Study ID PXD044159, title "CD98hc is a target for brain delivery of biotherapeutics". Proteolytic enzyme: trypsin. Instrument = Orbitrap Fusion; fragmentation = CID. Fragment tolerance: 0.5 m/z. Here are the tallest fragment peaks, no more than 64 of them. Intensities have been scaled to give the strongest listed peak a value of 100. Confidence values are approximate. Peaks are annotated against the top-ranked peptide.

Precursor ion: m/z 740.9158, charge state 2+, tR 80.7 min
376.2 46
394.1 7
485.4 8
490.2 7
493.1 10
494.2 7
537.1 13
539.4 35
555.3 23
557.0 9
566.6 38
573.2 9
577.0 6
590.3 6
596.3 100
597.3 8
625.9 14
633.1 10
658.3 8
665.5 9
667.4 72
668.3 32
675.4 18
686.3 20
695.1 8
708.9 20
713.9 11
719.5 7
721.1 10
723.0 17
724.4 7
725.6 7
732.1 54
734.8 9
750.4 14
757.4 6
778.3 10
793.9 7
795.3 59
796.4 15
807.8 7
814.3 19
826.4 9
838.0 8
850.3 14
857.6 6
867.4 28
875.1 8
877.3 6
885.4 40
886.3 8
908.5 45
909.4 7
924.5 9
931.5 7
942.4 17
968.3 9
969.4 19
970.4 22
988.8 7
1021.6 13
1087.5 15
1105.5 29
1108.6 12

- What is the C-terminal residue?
  That is lysine (K).

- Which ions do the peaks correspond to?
  y1 (376.2), y2 (539.4), b6-H2O (555.3), b6 (573.2), y9(2+) (590.3), y3 (596.3), y3 M+1 (597.3), y10(2+) (625.9), a7 (658.3), y4 (667.4), y4 M+1 (668.3), b7 (686.3), precursor-H2O(2+) (732.1), y5-NH3 (778.3), y5 (795.3), b8 (814.3), b9-H2O (867.4), b9 (885.4), b9 M+1 (886.3), y6 (908.5), y6 M+1 (909.4), b10-H2O (924.5), b10 (942.4), y7 (1021.6), b11-H2O (1087.5), b11 (1105.5), y8 (1108.6)

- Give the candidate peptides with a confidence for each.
  ETAASLLQAGYK(+229.16) - very strong, 99%

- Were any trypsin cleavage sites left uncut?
  It has none.

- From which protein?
  Prothrombin (F2, P00734), residues 487 to 498.